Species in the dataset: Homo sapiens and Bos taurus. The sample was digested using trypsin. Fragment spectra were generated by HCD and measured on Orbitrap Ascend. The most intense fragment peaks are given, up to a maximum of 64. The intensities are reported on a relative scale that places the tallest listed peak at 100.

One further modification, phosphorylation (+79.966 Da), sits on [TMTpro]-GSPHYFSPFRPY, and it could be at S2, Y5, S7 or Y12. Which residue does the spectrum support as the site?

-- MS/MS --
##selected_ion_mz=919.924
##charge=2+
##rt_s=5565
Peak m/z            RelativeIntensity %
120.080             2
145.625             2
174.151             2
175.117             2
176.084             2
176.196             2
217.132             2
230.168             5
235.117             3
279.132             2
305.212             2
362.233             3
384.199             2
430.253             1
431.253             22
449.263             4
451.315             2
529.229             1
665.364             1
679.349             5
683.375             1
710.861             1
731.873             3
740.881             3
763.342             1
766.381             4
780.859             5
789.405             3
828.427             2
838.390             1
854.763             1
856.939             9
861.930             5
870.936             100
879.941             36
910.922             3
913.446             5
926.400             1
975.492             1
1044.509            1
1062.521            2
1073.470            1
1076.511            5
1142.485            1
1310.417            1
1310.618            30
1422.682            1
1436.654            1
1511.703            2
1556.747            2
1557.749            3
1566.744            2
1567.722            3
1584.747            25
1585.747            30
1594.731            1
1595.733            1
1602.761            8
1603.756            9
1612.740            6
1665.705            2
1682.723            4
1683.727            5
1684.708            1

Compatible with b(2)+ at 529.229, y(8)+ at 1076.511 and y(10)+ at 1310.618: S2. Not compatible: Y5. Localization to S2 is in line with y(7)+ at 913.446, y(8)+ at 1076.511 and y(10)+ at 1310.618; localization to S7 is not. Take y(5)+ at 679.349, y(7)+ at 913.446 and y(10)+ at 1310.618: this evidence fits S2 and not Y12. It is on S2, making the peptide [TMTpro]-GS[Phospho]PHYFSPFRPY.

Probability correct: 99%
Marked peaks: 120.080 -> imm(F), 235.117 -> PH internal, 279.132 -> y(2)+, 305.212 -> intact tag, 362.233 -> b(1)+, 431.253 -> b(2)-H3PO4+, 529.229 -> b(2)+, 665.364 -> b(4)-H3PO4+, 679.349 -> y(5)+, 731.873 -> b(10)-H3PO4++, 763.342 -> b(4)+, 766.381 -> y(6)+, 780.859 -> b(10)++, 828.427 -> b(5)-H3PO4+, 870.936 -> parent-H3PO4++, 910.922 -> parent-H2O++, 913.446 -> y(7)+, 926.400 -> b(5)+, 975.492 -> b(6)-H3PO4+, 1062.521 -> b(7)-H3PO4+, 1073.470 -> b(6)+, 1076.511 -> y(8)+, 1142.485 -> b(7)-H2O+, 1310.618 -> y(10)+